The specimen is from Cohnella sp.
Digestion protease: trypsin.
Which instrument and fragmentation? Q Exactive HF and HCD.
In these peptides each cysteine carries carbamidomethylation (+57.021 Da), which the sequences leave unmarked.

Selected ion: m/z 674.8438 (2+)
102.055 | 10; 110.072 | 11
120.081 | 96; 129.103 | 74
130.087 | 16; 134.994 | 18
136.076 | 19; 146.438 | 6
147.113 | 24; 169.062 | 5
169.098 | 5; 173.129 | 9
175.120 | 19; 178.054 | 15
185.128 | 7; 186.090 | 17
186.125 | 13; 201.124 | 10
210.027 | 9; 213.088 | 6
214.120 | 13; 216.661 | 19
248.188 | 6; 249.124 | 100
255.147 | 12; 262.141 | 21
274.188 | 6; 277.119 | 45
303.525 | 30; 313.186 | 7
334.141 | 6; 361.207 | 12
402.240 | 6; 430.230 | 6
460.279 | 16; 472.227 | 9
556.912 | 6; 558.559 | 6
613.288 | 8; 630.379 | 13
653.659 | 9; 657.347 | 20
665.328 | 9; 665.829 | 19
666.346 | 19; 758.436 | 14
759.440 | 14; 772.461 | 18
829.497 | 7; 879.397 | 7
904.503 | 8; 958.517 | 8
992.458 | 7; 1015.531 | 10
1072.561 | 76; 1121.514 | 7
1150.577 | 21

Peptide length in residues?
A total of 13 residues.

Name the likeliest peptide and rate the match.
  FEGGGEVNVVVDK | near certain

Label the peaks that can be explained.
147.113 = y1, 262.141 = y2, 361.207 = y3, 460.279 = y4, 772.461 = y7, 958.517 = y9, 1015.531 = y10, 1072.561 = y11, 277.119 = b2, 334.141 = b3, 129.103 = y1-H2O, 130.087 = y1-NH3, 249.124 = a2, 665.829 = parent-H2O²⁺, 186.125 = internal-VN-CO, 214.120 = internal-VN, 313.186 = internal-VNV, 102.055 = immonium E, 120.081 = immonium F

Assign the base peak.
m/z 249.124: a2, the first 2 residues (FE), charge 1+, minus CO.

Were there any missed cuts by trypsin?
It has none.

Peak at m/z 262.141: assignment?
The peak at m/z 262.141 is y2: the last 2 residues (DK), charge 1+.

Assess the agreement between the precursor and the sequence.
Calculated m/z: 674.8408; error: +4.4 ppm.